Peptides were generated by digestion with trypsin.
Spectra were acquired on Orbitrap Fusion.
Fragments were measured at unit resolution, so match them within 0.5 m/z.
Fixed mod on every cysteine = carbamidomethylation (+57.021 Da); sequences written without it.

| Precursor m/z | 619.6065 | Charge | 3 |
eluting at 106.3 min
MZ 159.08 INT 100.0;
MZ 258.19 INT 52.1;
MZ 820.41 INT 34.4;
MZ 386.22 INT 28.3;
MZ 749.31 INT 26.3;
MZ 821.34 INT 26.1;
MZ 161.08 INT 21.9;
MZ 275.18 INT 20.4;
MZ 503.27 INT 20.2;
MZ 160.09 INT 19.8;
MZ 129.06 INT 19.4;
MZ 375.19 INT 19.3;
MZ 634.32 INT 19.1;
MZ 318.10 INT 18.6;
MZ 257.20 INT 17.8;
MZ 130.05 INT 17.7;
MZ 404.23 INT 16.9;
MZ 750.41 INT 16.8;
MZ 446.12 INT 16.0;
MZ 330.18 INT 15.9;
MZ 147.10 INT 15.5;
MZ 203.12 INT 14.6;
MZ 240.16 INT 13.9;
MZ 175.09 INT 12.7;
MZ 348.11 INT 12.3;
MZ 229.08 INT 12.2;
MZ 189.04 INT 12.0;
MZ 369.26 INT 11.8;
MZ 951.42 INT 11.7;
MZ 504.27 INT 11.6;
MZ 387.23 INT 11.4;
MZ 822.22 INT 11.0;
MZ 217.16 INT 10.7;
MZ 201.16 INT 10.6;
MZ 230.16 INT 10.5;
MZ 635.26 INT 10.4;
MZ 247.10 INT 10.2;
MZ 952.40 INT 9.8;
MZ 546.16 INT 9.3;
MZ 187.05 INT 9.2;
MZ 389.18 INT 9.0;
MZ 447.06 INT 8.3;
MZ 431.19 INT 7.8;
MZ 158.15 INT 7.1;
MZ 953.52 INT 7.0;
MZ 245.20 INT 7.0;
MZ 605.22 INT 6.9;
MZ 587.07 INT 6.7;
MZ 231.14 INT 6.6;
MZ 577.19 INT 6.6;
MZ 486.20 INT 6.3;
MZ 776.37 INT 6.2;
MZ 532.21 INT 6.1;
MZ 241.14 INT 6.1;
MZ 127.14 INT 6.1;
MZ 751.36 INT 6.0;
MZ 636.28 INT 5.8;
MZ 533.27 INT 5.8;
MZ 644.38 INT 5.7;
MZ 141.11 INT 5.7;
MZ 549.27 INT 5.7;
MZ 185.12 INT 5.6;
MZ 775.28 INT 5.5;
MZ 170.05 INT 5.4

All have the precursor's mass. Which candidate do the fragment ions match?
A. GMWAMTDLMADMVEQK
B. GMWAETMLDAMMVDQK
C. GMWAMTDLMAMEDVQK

Option A, GMWAMTDLMADMVEQK. In terms of matched b and y ions, the counts are 13 for A, 8 for B and 10 for C.

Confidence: very high, 99%
Annotated peaks: [(129.06, "y1-H2O"), (147.10, "y1"), (159.08, "W immonium"), (161.08, "a2"), (189.04, "b2"), (257.20, "y2-H2O"), (258.19, "y2-NH3"), (275.18, "y2"), (375.19, "b3"), (386.22, "y3-H2O"), (404.23, "y3"), (446.12, "b4"), (486.20, "y4-NH3"), (503.27, "y4"), (549.27, "a5"), (577.19, "b5"), (634.32, "y5"), (635.26, "y5 isotope"), (749.31, "y6"), (775.28, "b7-H2O"), (820.41, "y7"), (951.42, "y8")]